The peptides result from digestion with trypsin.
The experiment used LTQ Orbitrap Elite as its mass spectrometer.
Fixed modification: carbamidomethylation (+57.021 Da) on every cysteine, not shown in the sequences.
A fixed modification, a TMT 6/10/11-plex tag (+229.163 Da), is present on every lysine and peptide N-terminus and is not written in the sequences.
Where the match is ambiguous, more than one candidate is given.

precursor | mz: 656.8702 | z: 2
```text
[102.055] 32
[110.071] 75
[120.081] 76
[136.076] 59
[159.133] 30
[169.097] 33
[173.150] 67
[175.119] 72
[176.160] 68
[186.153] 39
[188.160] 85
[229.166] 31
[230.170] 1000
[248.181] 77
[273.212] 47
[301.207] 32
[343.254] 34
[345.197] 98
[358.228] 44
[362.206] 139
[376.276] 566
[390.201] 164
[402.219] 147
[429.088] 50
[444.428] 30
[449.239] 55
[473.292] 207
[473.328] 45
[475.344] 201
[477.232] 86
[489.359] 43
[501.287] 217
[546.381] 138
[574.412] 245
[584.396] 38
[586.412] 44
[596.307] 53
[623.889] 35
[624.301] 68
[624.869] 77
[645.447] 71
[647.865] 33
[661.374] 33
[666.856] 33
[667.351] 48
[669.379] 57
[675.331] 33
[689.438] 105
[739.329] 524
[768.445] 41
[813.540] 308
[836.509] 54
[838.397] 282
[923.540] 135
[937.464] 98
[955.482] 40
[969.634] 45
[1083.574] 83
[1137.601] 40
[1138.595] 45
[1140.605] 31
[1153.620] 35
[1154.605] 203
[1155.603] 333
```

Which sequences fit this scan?
CSFDVVK
Confidence in the match: almost certain, 99%

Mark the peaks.
230.17 cleaved tag
376.28 y1+
739.33 b4+
838.40 b5+
574.41 y3+
475.34 y2+
390.20 b1+
362.21 a1+
923.54 y6+
689.44 y4+
937.46 b6+
477.23 b2+
120.08 imm. F
624.30 b3+
449.24 a2+
836.51 y5+
596.31 a3+
647.87 precursor-H2O++

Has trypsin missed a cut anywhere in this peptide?
None.